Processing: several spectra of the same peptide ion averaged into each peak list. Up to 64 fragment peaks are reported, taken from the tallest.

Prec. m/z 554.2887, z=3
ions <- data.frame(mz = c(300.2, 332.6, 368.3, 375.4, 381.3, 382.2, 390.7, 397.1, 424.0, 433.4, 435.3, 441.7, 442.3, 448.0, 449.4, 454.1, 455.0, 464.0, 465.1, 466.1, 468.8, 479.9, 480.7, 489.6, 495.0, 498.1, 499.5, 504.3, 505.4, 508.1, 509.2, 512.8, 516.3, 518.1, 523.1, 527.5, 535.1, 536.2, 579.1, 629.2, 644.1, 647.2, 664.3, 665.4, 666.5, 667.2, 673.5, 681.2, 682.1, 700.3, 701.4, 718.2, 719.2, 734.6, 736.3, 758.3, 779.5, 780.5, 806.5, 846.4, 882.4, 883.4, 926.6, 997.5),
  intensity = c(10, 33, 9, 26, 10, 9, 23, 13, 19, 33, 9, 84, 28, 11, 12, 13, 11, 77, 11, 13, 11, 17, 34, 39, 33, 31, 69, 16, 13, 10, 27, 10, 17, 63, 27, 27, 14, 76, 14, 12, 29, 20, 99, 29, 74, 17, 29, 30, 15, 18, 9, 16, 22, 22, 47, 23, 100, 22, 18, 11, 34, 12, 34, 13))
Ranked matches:
  LWGLPVIFAC[+57.0215]ENNK: confident
Mods: carbamidomethylation on C10
Chemical formula: C77H117N19O20S
Calculated mass: 1659.8443 Da
Share of listed intensity explained: 41%
Bonds covered: 6 of 13
Protein's organism: Schizosaccharomyces pombe
Order not fixed by the main ion series: L1-W2, G3-V6, E11-K14
Interpreted peaks: 504.3 = y4, 664.3 = y5, 368.3 = y6²⁺, 882.4 = y7, 441.7 = y7²⁺, 498.1 = y8²⁺, 300.2 = b2, 666.5 = b6, 779.5 = b7, 926.6 = b8, 464.0 = b8²⁺, 499.5 = b9²⁺, 644.1 = b11²⁺ or y11-H2O²⁺, 665.4 = y5 M+1, 780.5 = b7 M+1, 883.4 = y7 M+1

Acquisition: Sample species: Schizosaccharomyces pombe. The peptide ions were fragmented by CID. Expect fragment mass errors of up to 0.5 m/z.